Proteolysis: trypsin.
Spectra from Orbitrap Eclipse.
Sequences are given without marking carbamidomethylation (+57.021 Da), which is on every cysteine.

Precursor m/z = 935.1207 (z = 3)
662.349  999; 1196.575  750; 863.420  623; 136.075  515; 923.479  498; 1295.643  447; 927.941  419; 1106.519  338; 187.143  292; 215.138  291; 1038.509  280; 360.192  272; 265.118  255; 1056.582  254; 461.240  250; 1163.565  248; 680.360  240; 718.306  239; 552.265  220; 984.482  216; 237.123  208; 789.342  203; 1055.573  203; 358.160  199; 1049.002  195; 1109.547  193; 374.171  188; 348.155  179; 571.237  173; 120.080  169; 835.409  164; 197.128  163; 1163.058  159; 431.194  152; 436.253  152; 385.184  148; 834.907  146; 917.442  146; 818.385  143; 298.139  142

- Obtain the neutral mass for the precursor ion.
  Applying (m/z − 1.00728) × 3 yields 2802.340 Da.

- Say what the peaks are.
  552.265 is y4 | 680.360 is y5 +K | 923.479 is y8 +GSV | 1038.509 is y9 +D | 1109.547 is y10 +A | 1196.575 is y11 +S | 1295.643 is y12 +V | 834.907 is y15++ +PFE | 863.420 is y16++ +G | 927.941 is y17++ +E | 984.482 is y18++ +I | 1049.002 is y19++ +E | 1106.519 is y20++ +D | 1163.058 is y21++ +L | 215.138 is b2 +LT | 662.349 is y5-H2O | 197.128 is b2-H2O | 360.192 is b3-H2O | 461.240 is b4-H2O | 818.385 is b7-H2O | 187.143 is a2 | 237.123 is int. TY-CO | 265.118 is int. TY | 358.160 is int. LDE | 374.171 is int. PFE | 431.194 is int. EGPF | 120.080 is immonium F | 136.075 is immonium Y | 835.409 is y15++ isotope | 1163.565 is y21++ isotope

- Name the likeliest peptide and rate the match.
  LTYTLDEIEGPFEVSADGSVKFEEK, probability 99%

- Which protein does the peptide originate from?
  Oxygen-evolving enhancer protein 1, chloroplastic (PSBO, P14226, Pisum sativum), residues 163 to 187 (shared; other genes: 1).